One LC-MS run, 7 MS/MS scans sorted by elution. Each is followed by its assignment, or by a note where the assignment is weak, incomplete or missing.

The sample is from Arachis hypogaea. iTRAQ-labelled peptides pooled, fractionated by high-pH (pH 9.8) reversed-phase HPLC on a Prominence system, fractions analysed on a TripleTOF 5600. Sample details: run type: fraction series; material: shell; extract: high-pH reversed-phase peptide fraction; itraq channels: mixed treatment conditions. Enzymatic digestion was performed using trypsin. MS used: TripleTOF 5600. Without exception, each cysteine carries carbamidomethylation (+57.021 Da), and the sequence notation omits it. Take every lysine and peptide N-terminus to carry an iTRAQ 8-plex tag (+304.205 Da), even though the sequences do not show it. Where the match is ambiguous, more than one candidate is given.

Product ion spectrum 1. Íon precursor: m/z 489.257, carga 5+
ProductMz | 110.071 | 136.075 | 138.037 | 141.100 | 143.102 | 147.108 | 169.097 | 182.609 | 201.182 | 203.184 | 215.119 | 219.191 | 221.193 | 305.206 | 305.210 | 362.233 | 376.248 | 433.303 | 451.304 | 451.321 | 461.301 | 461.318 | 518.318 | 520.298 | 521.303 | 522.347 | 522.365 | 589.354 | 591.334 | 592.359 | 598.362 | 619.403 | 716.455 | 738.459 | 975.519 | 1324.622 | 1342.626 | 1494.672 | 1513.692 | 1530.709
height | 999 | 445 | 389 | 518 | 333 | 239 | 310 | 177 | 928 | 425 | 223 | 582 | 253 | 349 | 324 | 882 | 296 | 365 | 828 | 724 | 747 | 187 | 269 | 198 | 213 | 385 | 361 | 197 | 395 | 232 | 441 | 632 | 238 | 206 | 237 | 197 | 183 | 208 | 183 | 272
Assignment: GVHTFEEESTSPVPPAK with a sodium ion in place of a proton (+21.982 Da); the site is not settled - 0.90
Assigned peaks:
- 110.071: immonium H
- 362.233: b1
- 461.301: b2
- 451.321: y1
- 619.403: y3
- 598.362: b3
- 522.347: y2
- 433.303: a2
- 305.210: whole tag
- 169.097: internal PA
- 1530.709: b11
- 716.455: y4
- 975.519: b6
- 1324.622: b9-H2O
- 1342.626: b9

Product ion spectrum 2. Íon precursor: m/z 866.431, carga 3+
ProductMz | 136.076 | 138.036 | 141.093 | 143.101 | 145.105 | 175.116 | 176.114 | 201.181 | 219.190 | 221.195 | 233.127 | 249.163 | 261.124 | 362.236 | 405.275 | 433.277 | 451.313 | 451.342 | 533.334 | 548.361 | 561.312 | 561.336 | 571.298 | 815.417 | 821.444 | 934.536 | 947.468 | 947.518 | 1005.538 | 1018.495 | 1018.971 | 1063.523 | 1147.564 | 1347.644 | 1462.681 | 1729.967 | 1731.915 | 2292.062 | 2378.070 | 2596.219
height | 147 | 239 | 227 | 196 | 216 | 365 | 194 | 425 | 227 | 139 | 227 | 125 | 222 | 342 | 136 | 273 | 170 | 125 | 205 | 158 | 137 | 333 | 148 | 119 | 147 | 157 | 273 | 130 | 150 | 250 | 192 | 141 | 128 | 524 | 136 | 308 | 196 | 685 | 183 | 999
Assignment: GAQPYIAEDERN(deam)GMGNVSNLR via the M+1 peak - 0.75
Assigned peaks:
- 2292.062: b19-NH3
- 1347.644: y12
- 175.116: y1
- 362.236: b1
- 561.336: b3
- 947.468: y9
- 433.277: b2
- 1018.495: y18²⁺
- 261.124: internal PY
- 533.334: a3
- 934.536: b6
- 821.444: b5
- 136.076: immonium Y
- 405.275: a2
- 1462.681: y13

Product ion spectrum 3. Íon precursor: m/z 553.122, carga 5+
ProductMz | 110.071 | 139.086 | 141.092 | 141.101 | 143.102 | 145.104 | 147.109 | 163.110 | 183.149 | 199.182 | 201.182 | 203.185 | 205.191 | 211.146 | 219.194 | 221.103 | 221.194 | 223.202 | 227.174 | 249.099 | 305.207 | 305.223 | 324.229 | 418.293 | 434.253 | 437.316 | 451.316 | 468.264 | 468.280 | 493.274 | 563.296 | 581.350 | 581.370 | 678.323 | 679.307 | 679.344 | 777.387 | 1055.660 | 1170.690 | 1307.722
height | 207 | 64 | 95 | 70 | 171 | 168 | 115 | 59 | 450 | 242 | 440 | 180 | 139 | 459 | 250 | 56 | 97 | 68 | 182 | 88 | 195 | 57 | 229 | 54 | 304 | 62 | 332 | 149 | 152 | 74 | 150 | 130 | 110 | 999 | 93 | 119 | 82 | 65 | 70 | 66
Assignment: EEDVPLIIIQHN(deam)DGKK - 0.85
Assigned peaks:
- 678.323: b3
- 451.316: y1
- 434.253: b1
- 324.229: internal PLI
- 110.071: immonium H
- 563.296: b2
- 777.387: b4
- 1170.690: y5
- 1055.660: y4

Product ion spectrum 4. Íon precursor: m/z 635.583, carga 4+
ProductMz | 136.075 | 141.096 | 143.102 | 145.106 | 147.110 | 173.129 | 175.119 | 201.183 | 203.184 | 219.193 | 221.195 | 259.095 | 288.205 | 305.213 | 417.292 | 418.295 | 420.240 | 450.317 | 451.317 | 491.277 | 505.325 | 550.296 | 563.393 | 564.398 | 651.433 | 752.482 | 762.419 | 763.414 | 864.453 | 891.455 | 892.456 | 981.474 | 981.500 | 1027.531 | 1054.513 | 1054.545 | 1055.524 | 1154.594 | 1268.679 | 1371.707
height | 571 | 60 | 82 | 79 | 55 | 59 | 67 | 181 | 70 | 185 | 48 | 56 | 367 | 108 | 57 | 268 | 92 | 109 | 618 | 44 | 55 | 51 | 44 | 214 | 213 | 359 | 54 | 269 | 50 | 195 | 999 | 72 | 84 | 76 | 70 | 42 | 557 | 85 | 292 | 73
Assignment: not identified

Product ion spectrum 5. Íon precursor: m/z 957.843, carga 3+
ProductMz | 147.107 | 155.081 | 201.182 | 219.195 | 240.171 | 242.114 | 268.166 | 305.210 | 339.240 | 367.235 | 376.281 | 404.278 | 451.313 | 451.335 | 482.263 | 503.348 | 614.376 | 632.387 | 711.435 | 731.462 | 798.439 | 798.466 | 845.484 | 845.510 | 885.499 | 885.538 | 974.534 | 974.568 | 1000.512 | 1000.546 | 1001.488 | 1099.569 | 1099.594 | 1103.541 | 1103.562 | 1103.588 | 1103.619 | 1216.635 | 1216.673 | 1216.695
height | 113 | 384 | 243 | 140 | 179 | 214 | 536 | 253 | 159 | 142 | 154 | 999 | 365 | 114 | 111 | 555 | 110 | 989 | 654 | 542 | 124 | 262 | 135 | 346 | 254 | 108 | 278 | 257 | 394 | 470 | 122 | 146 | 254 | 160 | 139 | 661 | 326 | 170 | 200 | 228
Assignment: VVEVNEELNSSPGLVN(deam)SSPYK via the M+1 peak - 0.50; or VVEVNEELN(deam)SSPGLVN(deam)SSPYK - 0.35
Assigned peaks under the best match:
- 404.278: b1
- 632.387: b3
- 1103.588: b7
- 711.435: y3
- 503.348: b2
- 731.462: b4
- 268.166: internal PGL
- 1000.512: y6
- 155.081: internal PG
- 451.313: y1
- 845.510: b5
- 974.534: b6
- 798.466: y4
- 885.499: y5
- 1099.594: y7
- 305.210: whole tag
- 242.114: internal SPG
- 1216.673: b8
- 376.281: a1
- 367.235: internal PGLV
- 482.263: internal PGLVN(deam)
- 614.376: y2

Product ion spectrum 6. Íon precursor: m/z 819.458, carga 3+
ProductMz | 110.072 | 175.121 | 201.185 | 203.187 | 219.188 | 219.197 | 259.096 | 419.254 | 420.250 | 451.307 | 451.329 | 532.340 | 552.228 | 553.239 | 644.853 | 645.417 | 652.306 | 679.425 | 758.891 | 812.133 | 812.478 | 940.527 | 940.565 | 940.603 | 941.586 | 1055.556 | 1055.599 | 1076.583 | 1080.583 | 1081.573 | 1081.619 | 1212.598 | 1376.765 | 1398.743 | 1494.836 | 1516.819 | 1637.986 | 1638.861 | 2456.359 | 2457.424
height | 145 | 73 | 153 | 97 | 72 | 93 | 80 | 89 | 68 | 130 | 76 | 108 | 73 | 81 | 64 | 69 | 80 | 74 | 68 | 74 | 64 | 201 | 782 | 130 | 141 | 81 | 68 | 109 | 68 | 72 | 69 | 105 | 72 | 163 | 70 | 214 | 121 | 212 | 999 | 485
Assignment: NLILQGDAHIDPNVLQLTR + a sodium ion in place of a proton (+21.982 Da) (site open) - 0.40
Assigned peaks:
- 2456.359: parent
- 940.565: y8
- 1516.819: b11
- 110.072: immonium H
- 532.340: b2
- 419.254: b1
- 175.121: y1
- 1376.765: y12
- 645.417: b3
- 758.891: b11²⁺
- 1055.599: y9
- 1080.583: b7
- 644.853: b9²⁺

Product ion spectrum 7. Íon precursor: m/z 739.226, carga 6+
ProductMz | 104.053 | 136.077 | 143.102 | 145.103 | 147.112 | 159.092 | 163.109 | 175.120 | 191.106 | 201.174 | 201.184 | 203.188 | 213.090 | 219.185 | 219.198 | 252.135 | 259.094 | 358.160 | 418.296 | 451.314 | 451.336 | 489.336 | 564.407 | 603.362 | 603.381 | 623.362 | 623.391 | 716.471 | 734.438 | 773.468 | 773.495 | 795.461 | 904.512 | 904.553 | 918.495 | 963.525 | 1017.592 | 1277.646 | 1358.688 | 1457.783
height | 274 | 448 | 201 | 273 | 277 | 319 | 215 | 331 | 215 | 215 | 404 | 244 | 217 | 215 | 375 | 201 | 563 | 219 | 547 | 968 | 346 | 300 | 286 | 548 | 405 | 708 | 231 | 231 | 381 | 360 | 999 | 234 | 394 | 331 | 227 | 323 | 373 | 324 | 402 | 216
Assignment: LAGGLGMILANTEEN(deam)GEELLADAHLLPATMVGQTAGDK - 0.40; or LAGGLGMILANTEENGEELLADAHLLPATMVGQTAGDK via the M+1 peak - 0.20; or LAGGLGMILANTEENGEELLADAHLIPATMVGQTAGDK via the M+1 peak - 0.20; or LAGGLGMILAN(deam)TEENGEELLADAHLLPATMVGQTAGDK - 0.10
Assigned peaks under the best match:
- 773.495: b6
- 451.314: y1
- 623.362: y3
- 418.296: b1
- 603.381: b4
- 904.512: b7
- 1017.592: b8
- 489.336: b2
- 104.053: immonium M
- 795.461: y5
- 716.471: b5